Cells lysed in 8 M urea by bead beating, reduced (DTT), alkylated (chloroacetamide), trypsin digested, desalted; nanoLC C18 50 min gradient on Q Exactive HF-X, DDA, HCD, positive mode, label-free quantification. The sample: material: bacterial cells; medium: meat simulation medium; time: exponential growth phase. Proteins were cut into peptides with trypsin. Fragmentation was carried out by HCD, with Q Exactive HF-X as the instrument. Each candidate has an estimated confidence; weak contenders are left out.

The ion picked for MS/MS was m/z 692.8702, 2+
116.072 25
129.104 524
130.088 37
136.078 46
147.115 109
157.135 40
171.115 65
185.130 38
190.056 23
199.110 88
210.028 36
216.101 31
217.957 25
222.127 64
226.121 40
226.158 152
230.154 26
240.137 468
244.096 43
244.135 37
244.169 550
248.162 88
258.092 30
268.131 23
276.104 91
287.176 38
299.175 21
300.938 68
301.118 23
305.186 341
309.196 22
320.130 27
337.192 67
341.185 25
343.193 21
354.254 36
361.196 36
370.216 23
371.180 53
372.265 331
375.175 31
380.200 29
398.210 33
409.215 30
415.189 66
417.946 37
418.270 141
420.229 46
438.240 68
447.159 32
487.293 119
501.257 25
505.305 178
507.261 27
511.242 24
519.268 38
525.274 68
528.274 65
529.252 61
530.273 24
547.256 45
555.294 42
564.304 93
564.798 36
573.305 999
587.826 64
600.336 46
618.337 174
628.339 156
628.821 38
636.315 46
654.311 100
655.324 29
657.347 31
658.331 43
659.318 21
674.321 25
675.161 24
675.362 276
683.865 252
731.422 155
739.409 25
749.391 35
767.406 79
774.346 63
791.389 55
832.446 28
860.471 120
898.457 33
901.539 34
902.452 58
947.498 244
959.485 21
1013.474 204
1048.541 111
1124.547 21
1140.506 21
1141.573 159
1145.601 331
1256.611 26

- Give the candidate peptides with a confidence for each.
  (pyro)-QKPTSEIMDKPK
Assignment confidence: 99%
Could also be: none in contention

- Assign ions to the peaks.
  m/z 147.12: y1 +K
m/z 244.17: y2 +P
m/z 372.27: y3 +K
m/z 487.29: y4 +D
m/z 618.34: y5 +M
m/z 731.42: y6 +I
m/z 860.47: y7 +E
m/z 947.50: y8 +S
m/z 1048.54: y9 +T
m/z 1145.60: y10 +P
m/z 573.31: y10²⁺
m/z 240.14: b2 +(pyro)-QK
m/z 337.19: b3 +P
m/z 438.24: b4 +T
m/z 525.27: b5 +S
m/z 654.31: b6 +E
m/z 767.41: b7 +I
m/z 1013.47: b9 +MD
m/z 1141.57: b10 +K
m/z 129.10: y1-H2O
m/z 130.09: y1-NH3
m/z 226.16: y2-H2O
m/z 354.25: y3-H2O
m/z 564.30: y10-H2O²⁺
m/z 222.13: b2-H2O
m/z 420.23: b4-H2O
m/z 507.26: b5-H2O
m/z 749.39: b7-H2O
m/z 1124.55: b10-NH3
m/z 309.20: a3
m/z 739.41: a7
m/z 683.87: precursor-H2O²⁺
m/z 171.12: int(PT-CO)
m/z 199.11: int(PT)
m/z 341.19: int(DKP)
m/z 375.18: int(MDK)
m/z 415.19: int(PTSE)
m/z 528.27: int(PTSEI)
m/z 659.32: int(PTSEIM)